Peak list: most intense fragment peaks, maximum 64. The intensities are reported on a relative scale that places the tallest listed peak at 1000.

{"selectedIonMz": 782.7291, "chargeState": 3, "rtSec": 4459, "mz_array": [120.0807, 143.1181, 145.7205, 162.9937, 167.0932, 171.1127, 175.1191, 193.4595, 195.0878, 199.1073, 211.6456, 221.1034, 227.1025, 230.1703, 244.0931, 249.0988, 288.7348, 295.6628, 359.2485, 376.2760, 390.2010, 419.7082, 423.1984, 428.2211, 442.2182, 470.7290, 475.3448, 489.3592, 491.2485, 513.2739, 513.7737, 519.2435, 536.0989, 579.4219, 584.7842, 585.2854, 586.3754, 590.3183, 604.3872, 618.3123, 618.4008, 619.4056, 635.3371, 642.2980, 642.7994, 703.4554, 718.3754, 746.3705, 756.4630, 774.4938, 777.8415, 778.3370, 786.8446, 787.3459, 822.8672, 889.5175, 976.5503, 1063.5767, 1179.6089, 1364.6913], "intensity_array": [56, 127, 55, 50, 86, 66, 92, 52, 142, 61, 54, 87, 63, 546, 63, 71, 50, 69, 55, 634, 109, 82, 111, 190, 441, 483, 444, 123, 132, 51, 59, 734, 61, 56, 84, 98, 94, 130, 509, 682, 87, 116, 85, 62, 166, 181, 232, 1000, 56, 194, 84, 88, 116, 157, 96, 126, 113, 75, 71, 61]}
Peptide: (tmt)-C(cam)EVQHGIDDSSDAVEVK(tmt)
Confidence: 99%
Elemental formula: C92[13C]8H162N24[15N]2O36S | Theoretical neutral mass: 2345.1575 Da | Bonds covered: 15 of 16 | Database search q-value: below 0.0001 | Protein's organism: Mus musculus | Measured neutral mass: 2345.165 Da
Peak labels: 143.1181 -> int. GI-CO, 167.0932 -> int. HG-CO, 171.1127 -> int. GI, 195.0878 -> int. HG, 230.1703 -> tag ion, 359.2485 -> y1-NH3, 376.2760 -> y1, 390.2010 -> b1, 423.1984 -> int. HGID, 442.2182 -> b5 2+, 470.7290 -> b6 2+, 475.3448 -> y2, 491.2485 -> a2, 519.2435 -> b2, 584.7842 -> b8 2+, 585.2854 -> b8 2+ M+1, 586.3754 -> y3-H2O, 590.3183 -> a3, 604.3872 -> y3, 618.3123 -> b3, 642.2980 -> b9 2+, 703.4554 -> y4, 718.3754 -> a4, 746.3705 -> b4, 774.4938 -> y5, 777.8415 -> b12-H2O 2+, 778.3370 -> b12-NH3 2+, 786.8446 -> b12 2+, 787.3459 -> b12 2+ M+1, 889.5175 -> y6, 976.5503 -> y7, 1063.5767 -> y8

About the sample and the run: The biological source of the sample is Mus musculus. Sample conditions: material: spinal cord, Triton X-100 insoluble fraction; extract: 0.5% Triton X-100 insoluble fraction. The protease used was trypsin. The measurements were made on Orbitrap Fusion Lumos.